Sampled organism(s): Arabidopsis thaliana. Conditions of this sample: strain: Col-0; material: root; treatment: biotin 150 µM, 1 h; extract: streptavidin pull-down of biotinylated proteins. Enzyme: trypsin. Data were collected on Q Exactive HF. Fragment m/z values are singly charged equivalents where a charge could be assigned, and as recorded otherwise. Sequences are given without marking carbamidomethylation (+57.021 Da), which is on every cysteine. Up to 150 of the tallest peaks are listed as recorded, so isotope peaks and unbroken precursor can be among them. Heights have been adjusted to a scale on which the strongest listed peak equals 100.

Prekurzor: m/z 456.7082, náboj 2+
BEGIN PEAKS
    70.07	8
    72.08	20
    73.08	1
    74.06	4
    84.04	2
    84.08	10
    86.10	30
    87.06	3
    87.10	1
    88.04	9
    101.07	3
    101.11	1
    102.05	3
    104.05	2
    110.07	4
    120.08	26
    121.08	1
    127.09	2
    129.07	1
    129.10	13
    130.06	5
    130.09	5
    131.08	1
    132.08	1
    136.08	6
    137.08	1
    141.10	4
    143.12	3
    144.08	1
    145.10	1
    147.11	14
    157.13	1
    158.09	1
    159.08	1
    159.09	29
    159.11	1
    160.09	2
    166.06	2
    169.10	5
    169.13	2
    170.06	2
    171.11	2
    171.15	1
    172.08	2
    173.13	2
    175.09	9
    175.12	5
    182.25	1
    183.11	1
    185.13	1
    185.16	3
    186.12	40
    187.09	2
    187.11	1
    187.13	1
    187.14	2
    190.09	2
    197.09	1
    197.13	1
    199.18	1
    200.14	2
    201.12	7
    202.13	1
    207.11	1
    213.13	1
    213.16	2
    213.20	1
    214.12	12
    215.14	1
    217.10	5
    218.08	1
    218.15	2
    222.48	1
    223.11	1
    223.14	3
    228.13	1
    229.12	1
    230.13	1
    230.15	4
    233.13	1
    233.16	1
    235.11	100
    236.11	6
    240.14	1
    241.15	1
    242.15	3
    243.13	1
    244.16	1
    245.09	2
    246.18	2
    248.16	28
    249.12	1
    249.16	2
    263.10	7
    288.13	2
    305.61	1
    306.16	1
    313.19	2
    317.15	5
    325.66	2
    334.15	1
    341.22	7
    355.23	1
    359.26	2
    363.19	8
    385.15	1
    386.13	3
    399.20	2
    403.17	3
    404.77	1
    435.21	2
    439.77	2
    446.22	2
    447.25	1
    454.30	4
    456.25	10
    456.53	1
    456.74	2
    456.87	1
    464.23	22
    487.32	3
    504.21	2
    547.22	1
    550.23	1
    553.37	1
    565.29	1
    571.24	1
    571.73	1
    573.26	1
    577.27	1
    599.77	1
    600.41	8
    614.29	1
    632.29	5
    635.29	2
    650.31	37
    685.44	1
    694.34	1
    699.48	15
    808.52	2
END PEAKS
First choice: DFWTDTK, very high, 99%
Mods: none
Monoisotopic mass: 911.4025 Da
Mass error: -0.7 ppm
Share of listed intensity explained: 52%
Backbone bonds with an ion: 6 of 6
Fragment annotation: 147.11 -> y1, 248.16 -> y2, 363.19 -> y3, 464.23 -> y4, 650.31 -> y5, 325.66 -> y5++, 399.20 -> y6++, 263.10 -> b2, 550.23 -> b4, 129.10 -> y1-H2O, 130.09 -> y1-NH3, 230.15 -> y2-H2O, 446.22 -> y4-H2O, 317.15 -> y5-NH3++, 245.09 -> b2-H2O, 88.04 -> a1, 235.11 -> a2, 288.13 -> int. WT, 306.16 -> int. FW-CO, 334.15 -> int. FW, 504.21 -> int. WTDT, 74.06 -> imm. T, 84.08 -> imm. K-NH3, 101.11 -> imm. K, 120.08 -> imm. F, 159.09 -> imm. W, 121.08 -> imm. F M+1, 160.09 -> imm. W M+1, 236.11 -> a2 M+1, 249.16 -> y2 M+1